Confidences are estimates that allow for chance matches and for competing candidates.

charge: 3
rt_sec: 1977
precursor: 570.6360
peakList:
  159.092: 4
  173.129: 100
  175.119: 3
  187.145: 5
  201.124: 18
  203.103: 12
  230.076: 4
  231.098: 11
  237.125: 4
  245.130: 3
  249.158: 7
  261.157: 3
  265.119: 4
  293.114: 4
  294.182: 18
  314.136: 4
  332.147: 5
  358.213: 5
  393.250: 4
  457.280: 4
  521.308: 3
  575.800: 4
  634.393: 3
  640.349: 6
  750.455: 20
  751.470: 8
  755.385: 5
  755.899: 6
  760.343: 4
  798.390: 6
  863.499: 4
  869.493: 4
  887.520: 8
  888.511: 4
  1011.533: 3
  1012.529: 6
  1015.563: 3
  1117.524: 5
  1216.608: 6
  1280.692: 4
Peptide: SITETYQHPFLVFK, probability 99%
PTMs: none
Calculated monoisotopic mass: 1708.8825 Da
Residues whose order the peaks leave open: S1-I2, T3-E4, T5-Y6, P9-L11, F13-K14
Marked peaks: y2 at 294.182; y3 at 393.250; y6 at 750.455; y7 at 887.520; y8 at 1015.563; y10^2 at 640.349; y12^2 at 755.385; b2 at 201.124; a2 at 173.129; internal-TE-CO at 203.103; internal-TE at 231.098; internal-TY-CO at 237.125; internal-PF at 245.130; internal-TY at 265.119; internal-TET-H2O at 314.136; internal-TET at 332.147; internal-PFL at 358.213; internal-PFLV at 457.280

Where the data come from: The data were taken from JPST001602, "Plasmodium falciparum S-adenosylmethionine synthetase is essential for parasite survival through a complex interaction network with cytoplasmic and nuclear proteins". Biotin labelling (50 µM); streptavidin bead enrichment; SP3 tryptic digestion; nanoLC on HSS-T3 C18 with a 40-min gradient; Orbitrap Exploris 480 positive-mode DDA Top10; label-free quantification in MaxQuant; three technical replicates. Sample conditions: organism: Plasmodium falciparum; strain: NF54; extract: streptavidin pull-down of biotinylated proteins; method: nanoLC-MS/MS Orbitrap Exploris 480 DDA positive mode. The sample was digested using trypsin. Fragmented by HCD.